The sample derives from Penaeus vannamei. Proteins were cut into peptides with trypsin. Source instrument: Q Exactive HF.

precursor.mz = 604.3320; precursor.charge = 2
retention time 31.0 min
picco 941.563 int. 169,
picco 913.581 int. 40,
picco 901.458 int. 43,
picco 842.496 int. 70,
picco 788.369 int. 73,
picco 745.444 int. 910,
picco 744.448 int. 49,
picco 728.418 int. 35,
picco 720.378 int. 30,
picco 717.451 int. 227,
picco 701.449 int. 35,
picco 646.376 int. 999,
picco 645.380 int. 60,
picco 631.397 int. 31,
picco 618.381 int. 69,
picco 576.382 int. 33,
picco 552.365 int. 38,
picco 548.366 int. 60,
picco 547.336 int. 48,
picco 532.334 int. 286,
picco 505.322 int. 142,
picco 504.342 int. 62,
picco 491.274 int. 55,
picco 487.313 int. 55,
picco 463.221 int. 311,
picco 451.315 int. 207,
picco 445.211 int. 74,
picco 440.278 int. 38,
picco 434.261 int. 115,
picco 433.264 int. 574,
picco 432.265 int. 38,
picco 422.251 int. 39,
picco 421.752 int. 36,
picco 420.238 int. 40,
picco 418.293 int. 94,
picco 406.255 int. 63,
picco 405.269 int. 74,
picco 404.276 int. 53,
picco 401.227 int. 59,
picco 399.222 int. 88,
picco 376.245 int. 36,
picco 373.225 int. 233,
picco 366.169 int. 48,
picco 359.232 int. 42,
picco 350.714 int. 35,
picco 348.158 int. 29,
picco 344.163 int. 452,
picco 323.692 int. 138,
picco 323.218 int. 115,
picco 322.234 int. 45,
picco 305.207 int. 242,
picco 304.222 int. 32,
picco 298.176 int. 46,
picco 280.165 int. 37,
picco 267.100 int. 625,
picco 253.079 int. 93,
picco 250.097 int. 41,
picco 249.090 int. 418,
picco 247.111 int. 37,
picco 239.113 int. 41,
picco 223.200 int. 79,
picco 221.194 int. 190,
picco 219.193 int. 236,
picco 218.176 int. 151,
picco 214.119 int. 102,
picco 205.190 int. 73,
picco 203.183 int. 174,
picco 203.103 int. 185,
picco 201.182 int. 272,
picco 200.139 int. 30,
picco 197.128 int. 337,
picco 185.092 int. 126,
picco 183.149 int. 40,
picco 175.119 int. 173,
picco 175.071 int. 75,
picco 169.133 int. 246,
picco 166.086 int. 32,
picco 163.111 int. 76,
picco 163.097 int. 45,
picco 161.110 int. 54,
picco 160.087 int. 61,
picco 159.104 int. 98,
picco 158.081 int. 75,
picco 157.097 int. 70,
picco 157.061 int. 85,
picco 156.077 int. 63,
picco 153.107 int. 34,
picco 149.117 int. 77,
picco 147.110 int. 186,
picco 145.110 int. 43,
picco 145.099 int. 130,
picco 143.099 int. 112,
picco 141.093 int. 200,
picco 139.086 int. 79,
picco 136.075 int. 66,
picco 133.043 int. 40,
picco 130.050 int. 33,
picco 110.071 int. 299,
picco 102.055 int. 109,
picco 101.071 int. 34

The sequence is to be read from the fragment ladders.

Precursor m/z = 604.3320, charge = 2+, neutral mass = 1206.649 Da.

y ions read from the C-terminal end; the starting point is water plus a proton (19.018):
y2 267.100: +248.082 = a gap consistent with M(+15.99) + T
y3 366.169: +99.069 = V
y4 463.221: +97.052 = P
From the last y ion to the intact peptide (MH+): 744.44 = an open gap

b series, N-terminal residue first, counted from a proton (1.007):
b1 433.264: +432.257 = Q with the terminal +304.21
b2 532.334: +99.070 = V
b3 646.376: +114.042 = N
b4 745.444: +99.068 = V
b5 842.496: +97.052 = P
b6 941.563: +99.067 = V
Taking water and the last b ion from MH+ leaves 248.08 = a gap consistent with M(+15.99) + T

These steps get as far as (itraq8)-QVNVPV(248.082 Da), leaving the gaps open.

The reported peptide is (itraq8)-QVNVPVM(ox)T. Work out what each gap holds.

Gap 248.082 -> M(ox)T (248.083)
The whole peptide comes to 1206.659 Da, against 1206.649 measured.

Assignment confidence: very strong, 99%
Peak labels: 646.38 b3, 745.44 b4, 267.10 y2, 433.26 b1, 344.16 internal PVM(ox), 249.09 y2-H2O, 463.22 y4, 532.33 b2, 717.45 a4, 203.10 y2-CH4SO, 941.56 b6, 102.06 y1-H2O, 399.22 y4-CH4SO, 445.21 y4-H2O, 405.27 a1, 842.50 b5, 618.38 a3, 504.34 a2, 366.17 y3, 728.42 b4-NH3, 101.07 imm(Q), 348.16 y3-H2O